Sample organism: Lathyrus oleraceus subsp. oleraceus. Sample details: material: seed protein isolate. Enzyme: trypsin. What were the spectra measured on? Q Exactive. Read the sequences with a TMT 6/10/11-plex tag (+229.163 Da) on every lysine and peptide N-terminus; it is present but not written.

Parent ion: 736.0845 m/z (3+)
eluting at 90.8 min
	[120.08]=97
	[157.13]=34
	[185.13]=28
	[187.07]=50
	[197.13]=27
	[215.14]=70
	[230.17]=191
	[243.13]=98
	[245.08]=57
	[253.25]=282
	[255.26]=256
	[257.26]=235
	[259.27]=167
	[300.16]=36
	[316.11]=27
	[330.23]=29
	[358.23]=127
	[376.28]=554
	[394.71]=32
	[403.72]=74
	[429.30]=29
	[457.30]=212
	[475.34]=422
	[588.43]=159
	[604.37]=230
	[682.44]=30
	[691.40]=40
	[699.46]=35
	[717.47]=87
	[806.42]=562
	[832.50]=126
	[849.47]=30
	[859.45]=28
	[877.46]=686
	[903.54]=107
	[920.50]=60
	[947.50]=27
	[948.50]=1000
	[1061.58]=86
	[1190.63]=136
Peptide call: QVFSDAAIELADELVK
Match confidence: 99%
Modifications: only the fixed ones
Matched intensity: 83%
Bonds covered: 15 of 15
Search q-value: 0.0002
Precursor neutral mass: 2205.232 Da
Matched peaks: b7+ at 948.50 | b6+ at 877.46 | b5+ at 806.42 | y1+ at 376.28 | y2+ at 475.34 | b3+ at 604.37 | b2+ at 457.30 | intact tag at 230.17 | y3+ at 588.43 | b9+ at 1190.63 | b1+ at 358.23 | y5+ at 832.50 | y6+ at 903.54 | int. IE at 243.13 | Imm-F at 120.08 | y4+ at 717.47 | b8+ at 1061.58 | int. IE-CO at 215.14 | a7+ at 920.50 | int. DE at 245.08 | int. DA at 187.07 | b4+ at 691.40 | int. LAD at 300.16 | y4-H2O+ at 699.46 | int. AI-CO at 157.13 | a6+ at 849.47 | a1+ at 330.23 | a2+ at 429.30 | b6-H2O+ at 859.45 | int. AI at 185.13 | int. ADE at 316.11